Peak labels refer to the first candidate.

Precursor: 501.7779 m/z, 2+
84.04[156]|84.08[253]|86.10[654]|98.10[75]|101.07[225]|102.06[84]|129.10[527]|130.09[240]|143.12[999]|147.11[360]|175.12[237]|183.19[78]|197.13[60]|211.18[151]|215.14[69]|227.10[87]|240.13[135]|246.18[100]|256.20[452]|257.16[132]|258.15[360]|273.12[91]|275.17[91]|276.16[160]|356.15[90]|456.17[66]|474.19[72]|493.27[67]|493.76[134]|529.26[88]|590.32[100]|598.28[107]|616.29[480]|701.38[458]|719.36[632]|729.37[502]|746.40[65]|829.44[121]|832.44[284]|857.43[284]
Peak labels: y1 +K 147.11; y2 +E 276.16; y5 +NSI 590.32; y6 +E 719.36; y7 +I 832.44; y1-H2O 129.10; y1-NH3 130.09; y2-H2O 258.15; a1 143.12; a2 256.20; prec-NH3++ 493.27; imm. E-H2O 84.04; imm. K-NH3 84.08; imm. L/I 86.10; imm. E 102.06
Candidate peptides:
1. [Acetyl]-KIENSIEK (very strong)
Modifications: acetylation on the N-terminus | Calculated mass: 1001.5393 Da | Mass error: +1.9 ppm | Explained intensity: 57% | Neutral mass: 1001.541 Da | Residues the ladder does not order: N4-I6

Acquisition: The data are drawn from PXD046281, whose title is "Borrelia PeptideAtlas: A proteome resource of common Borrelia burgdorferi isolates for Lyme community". The analysed material came from Borreliella burgdorferi. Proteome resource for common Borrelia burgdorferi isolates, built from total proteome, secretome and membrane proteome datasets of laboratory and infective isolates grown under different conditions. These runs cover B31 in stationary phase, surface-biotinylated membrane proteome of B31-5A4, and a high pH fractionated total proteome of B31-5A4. Recorded for this sample: run type: fraction series; strain: B31-5A4; extract: total proteome, high pH reversed-phase fractionation; fraction: fraction 7.